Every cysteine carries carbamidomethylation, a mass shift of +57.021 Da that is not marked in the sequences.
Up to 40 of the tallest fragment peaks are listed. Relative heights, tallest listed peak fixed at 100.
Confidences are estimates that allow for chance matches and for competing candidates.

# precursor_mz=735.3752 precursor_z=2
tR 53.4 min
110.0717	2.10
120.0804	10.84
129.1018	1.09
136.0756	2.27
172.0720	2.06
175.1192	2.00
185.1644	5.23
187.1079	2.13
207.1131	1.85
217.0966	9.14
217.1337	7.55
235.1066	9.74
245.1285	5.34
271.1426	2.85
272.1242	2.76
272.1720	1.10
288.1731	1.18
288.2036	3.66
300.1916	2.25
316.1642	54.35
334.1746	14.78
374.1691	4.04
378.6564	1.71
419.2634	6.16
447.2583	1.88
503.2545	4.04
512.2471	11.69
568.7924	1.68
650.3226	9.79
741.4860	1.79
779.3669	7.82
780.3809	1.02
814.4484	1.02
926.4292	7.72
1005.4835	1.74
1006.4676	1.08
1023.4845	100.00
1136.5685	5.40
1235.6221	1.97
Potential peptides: {"FSVIPFEFGSSPR": "99%"}
PTMs: none
Calculated mass: 1468.7351 Da
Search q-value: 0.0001
Source protein: Rhoptry protein ROP10 (TGGT1_315490, S7VV52)
Location: 459-471
Species: Toxoplasma gondii
Order not fixed by the main ion series: F1-S2, G9-S11
Marked peaks: 120.0804 immonium F; 175.1192 y1; 187.1079 int SV; 207.1131 a2; 217.0966 b2-18; 217.1337 int PF-28; 235.1066 b2; 245.1285 int PF; 272.1242 int SSP; 272.1720 y2; 300.1916 int SVI; 316.1642 b3-18; 334.1746 b3; 374.1691 int PFE; 419.2634 a4; 447.2583 b4; 503.2545 y5; 512.2471 y9(2+); 568.7924 y10(2+); 650.3226 y6; 779.3669 y7; 926.4292 y8; 1005.4835 y9-18; 1006.4676 y9-17; 1023.4845 y9; 1136.5685 y10

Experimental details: Species sampled: Toxoplasma gondii GT1. For digestion, trypsin was used. Run on Q Exactive Plus.